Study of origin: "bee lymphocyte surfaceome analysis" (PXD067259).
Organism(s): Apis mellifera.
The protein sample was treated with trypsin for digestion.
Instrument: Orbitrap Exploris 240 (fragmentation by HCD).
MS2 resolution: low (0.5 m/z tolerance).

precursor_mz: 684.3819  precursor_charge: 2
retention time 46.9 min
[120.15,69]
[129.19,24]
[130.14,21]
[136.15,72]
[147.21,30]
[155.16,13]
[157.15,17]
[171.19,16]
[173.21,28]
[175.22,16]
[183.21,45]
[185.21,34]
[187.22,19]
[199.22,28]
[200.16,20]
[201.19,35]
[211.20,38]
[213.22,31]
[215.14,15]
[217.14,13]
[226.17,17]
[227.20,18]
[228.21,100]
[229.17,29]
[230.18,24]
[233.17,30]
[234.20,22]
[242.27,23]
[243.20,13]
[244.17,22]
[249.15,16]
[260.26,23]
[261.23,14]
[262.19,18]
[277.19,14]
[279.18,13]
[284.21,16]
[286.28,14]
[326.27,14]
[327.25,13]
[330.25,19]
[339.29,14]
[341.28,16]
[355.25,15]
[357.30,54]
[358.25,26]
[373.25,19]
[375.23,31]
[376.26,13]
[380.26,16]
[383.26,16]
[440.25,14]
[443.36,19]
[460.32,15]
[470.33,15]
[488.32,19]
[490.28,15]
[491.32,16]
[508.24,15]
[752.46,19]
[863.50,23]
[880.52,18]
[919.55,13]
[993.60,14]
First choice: INFIQTYDILK
Reliability: near certain, 99%
PTMs: none; Theoretical neutral mass: 1366.7497 Da; Error: -0.3 ppm; Share of listed intensity explained: 43%; Backbone bonds with an ion: 7 of 10; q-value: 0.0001; Protein: Fatty acid synthase (412815, A0A7M7H069); Species: Apis mellifera; Measured neutral mass: 1366.749 Da; Stretches of unproven order: I1-N2, I4-Q5, Y7-D8
Annotation: 120.15 is F immonium | 129.19 is y1-H2O | 136.15 is Y immonium | 147.21 is y1 | 211.20 is b2-NH3 | 228.21 is b2 | 242.27 is y2-H2O | 260.26 is y2 | 326.27 is y5++ | 355.25 is y3-H2O | 357.30 is b3-H2O | 373.25 is y3 | 375.23 is b3 | 460.32 is a4 | 470.33 is b4-H2O or y4-H2O | 488.32 is y4 or b4 | 752.46 is y6 | 863.50 is b7-NH3 or y7-NH3 | 880.52 is y7 or b7 | 993.60 is y8